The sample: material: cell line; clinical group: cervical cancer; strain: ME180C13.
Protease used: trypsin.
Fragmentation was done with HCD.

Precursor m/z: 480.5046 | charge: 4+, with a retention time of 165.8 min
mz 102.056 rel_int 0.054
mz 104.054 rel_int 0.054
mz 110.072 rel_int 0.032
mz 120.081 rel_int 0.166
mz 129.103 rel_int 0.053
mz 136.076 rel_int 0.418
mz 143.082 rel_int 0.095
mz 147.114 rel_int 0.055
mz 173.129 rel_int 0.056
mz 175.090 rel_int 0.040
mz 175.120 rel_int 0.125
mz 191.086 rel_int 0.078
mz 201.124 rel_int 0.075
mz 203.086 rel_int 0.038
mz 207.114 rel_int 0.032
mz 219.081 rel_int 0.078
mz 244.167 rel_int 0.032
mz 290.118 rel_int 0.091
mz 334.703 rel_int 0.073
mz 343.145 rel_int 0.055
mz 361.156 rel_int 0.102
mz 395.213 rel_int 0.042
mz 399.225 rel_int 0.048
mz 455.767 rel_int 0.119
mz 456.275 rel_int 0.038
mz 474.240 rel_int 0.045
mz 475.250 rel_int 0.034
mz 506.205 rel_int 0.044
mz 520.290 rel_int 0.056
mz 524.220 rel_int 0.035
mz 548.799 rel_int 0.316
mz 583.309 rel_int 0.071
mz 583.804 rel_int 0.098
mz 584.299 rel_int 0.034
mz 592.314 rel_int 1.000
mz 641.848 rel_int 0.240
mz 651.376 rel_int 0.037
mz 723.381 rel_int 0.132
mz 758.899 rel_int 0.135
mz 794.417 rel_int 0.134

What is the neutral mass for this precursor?
Neutral mass: 1917.989 Da; formula: (m/z − 1.00728) × 4.

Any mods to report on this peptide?
None to report.

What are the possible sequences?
{"ISMAAYVSGELEHVTRR": 0.99}

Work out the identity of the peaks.
imm. E	102.06
imm. M	104.05
imm. H	110.07
imm. Y	136.08
AA internal	143.08
a(2)	173.13
MA-CO internal	175.09
y(1)	175.12
SM-CO internal	191.09
b(2)	201.12
MA internal	203.09
SM internal	219.08
SMA internal	290.12
y(5)++	334.70
SMAA internal	361.16
y(10)+++	395.21
y(6)++	399.23
y(7)++	455.77
b(5)	474.24
y(8)++	520.29
y(9)++	548.80
y(10)-H2O++	583.31
y(10)-NH3++	583.80
y(10)++	592.31
y(11)++	641.85
y(5)-NH3	651.38
y(12)++	723.38
y(13)++	758.90
y(14)++	794.42

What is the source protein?
ATP-dependent 6-phosphofructokinase, liver type (PFKL, P17858), residues 756 to 772.

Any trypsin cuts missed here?
Missed after R16; count 1.